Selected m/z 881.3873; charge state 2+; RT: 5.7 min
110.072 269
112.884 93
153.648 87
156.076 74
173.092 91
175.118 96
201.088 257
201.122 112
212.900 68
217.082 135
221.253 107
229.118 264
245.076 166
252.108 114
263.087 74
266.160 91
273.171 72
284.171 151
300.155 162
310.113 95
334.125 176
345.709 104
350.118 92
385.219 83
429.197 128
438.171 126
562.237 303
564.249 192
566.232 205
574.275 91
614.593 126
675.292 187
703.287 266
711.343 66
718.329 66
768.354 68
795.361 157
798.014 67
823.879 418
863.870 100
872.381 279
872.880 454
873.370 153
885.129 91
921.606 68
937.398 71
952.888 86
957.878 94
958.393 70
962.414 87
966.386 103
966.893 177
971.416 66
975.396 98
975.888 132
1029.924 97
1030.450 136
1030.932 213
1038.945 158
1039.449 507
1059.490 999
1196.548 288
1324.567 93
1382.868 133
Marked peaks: immonium H 110.072 | y1 175.118 | internal-HGG 252.108 | b3 310.113 | internal-HPHG 429.197 | b4 438.171 | b5 566.232 | y5 574.275 | a6 675.292 | b6 703.287 | y13-NH3++ 718.329 | y7 768.354 | y14++ 795.361 | y15++ 823.879 | p-H2O++ 872.381 | p-NH3++ 872.880 | b8 937.398 | y10 1059.490 | y11 1196.548 | b13-H2O 1324.567
Potential peptides:
1. DGHQQHPHGGHGPMNR - near certain, 99%
Monoisotopic mass: 1760.7662 Da; Explained intensity: 44%; Cleavages seen: 10 of 15; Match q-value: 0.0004; Precursor neutral mass: 1760.760 Da

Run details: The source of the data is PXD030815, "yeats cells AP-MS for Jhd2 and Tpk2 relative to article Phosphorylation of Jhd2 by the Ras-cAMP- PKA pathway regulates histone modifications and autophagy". The sample comes from Saccharomyces cerevisiae. The sample: material: affinity-purified protein complexes from cell lysate; medium: YPD rich medium; time: grown to OD600 1.0; extract: anti-FLAG or IgG bead affinity purification, on-bead trypsin digest. The enzyme used for digestion was trypsin. The fragmentation method was HCD, and the measurements were made on Q Exactive HF.